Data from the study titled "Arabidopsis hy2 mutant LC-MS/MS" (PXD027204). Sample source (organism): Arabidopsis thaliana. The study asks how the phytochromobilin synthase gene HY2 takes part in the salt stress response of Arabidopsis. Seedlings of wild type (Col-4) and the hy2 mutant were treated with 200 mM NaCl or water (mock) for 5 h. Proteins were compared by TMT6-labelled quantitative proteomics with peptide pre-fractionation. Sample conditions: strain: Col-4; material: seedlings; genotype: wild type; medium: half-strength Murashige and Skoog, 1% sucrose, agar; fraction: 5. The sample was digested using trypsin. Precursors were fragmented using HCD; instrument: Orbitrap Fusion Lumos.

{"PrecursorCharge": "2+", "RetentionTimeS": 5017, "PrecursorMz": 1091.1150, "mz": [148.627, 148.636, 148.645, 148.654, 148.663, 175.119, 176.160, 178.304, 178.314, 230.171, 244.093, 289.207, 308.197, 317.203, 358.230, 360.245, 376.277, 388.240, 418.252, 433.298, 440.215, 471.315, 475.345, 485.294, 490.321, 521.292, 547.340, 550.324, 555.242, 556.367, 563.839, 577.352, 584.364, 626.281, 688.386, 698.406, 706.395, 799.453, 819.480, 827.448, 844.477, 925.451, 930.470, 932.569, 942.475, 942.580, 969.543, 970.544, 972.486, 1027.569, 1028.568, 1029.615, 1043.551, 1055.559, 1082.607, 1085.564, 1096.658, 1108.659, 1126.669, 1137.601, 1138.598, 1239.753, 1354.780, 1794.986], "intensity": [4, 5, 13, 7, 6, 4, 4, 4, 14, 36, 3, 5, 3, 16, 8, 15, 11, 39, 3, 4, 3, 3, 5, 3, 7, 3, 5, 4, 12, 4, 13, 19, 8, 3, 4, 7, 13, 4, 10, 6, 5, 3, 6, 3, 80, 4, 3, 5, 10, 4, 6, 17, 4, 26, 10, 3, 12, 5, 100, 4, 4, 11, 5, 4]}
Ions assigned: y1 +K[+229.1629] at 376.277; y2 +G at 433.298; y3 +G at 490.321; y4 +S at 577.352; y5 +E at 706.395; y6 +L at 819.480; y7 +L at 932.569; y8 +P at 1029.615; y9 +P at 1126.669; y9++ at 563.839; y10 +I at 1239.753; y11 +D at 1354.780; b1 +[+229.1629]-S at 317.203; b2 +A at 388.240; b3 +P at 485.294; b4 +V at 584.364; b5 +N at 698.406; b6 +E at 827.448; b7 +D at 942.475; b8 +I at 1055.559; y5-H2O at 688.386; y9-H2O at 1108.659; b7-NH3 at 925.451; a1 at 289.207; a2 at 360.245; a4 at 556.367; a6 at 799.453; a8 at 1027.569; precursor-NH3++ at 1082.607; internal NE at 244.093; internal IPP at 308.197; internal PVNE at 440.215; internal PPLLE at 550.324; internal PVNED at 555.242; tag ion at 230.171
Top candidate: [+229.1629]-SAPVNEDIPPLLESGGK[+229.1629] [almost certain, 99%]
Mods: a TMT 6/10/11-plex tag on the N-terminus and a TMT 6/10/11-plex tag on K17 | Theoretical neutral mass: 2180.2094 Da | Precursor mass error: +2.8 ppm | Intensity explained: 76% | Stretches of unproven order: none